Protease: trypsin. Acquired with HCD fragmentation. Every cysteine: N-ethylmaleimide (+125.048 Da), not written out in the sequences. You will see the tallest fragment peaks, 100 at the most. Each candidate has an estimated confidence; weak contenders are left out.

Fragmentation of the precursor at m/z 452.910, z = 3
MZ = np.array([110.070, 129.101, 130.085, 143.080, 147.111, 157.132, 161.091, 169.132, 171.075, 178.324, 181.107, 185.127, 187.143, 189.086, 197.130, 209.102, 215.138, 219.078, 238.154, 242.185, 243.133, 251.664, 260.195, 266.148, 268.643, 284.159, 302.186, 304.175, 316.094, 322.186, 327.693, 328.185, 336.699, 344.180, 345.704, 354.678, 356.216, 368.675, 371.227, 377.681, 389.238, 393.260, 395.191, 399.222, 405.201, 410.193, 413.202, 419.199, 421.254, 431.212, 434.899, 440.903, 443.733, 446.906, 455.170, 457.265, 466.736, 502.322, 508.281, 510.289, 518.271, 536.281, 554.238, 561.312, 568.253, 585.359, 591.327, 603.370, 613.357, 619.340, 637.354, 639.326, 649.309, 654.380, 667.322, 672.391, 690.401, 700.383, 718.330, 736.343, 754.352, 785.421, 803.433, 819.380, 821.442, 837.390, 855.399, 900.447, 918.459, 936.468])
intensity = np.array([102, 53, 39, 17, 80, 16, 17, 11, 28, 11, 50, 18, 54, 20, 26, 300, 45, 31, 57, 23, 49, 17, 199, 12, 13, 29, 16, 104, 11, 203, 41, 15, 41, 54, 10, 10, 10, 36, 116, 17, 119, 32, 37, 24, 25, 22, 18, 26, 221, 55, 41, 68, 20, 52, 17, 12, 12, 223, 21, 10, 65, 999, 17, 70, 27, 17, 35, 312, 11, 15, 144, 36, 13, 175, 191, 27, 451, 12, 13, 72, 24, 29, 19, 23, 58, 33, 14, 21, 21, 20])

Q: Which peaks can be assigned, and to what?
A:
110.070  imm H
129.101  y1-H2O
130.085  y1-NH3
147.111  y1
157.132  internal AL-CO
161.091  internal ST-CO
171.075  internal ST-H2O
181.107  a2
185.127  internal AL
187.143  internal TI-CO
189.086  internal ST
209.102  b2
215.138  internal TI
219.078  internal MS
242.185  y2-H2O
243.133  internal IE
251.664  y4²⁺
260.195  y2
268.643  b5²⁺
302.186  y5²⁺
304.175  b3-H2O
322.186  b3
328.185  internal LVD
336.699  y6-H2O²⁺
344.180  internal TIE
345.704  y6²⁺
356.216  internal IEL
368.675  b7-H2O²⁺
371.227  y3-H2O
377.681  b7²⁺
389.238  y3
393.260  a4
399.222  internal ALVD
419.199  b8-H2O²⁺
421.254  b4
431.212  internal STIE
446.906  precursor-H2O³⁺
457.265  internal TIEL
502.322  y4
518.271  y9²⁺
536.281  b5
585.359  y5-H2O
603.370  y5
639.326  a6
649.309  b6-H2O
667.322  b6
672.391  y6-H2O
690.401  y6
736.343  b7-H2O
754.352  b7
803.433  y7-H2O
821.442  y7
837.390  b8-H2O
855.399  b8
918.459  y8-H2O
936.468  y8

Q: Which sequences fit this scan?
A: {"HALVDMSTIELK": "99%"}

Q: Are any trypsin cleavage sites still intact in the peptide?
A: None.

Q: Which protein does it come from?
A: Plasma membrane ATPase (Rt10032_c17g5871, A0A511KQR0, Rhodotorula toruloides), residues 68 to 79 (shared; other genes: 2).

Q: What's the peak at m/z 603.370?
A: m/z 603.370 is y5: the last 5 residues (TIELK), charge 1+.

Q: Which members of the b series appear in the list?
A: b2, b3, b4, b5, b6, b7 and b8.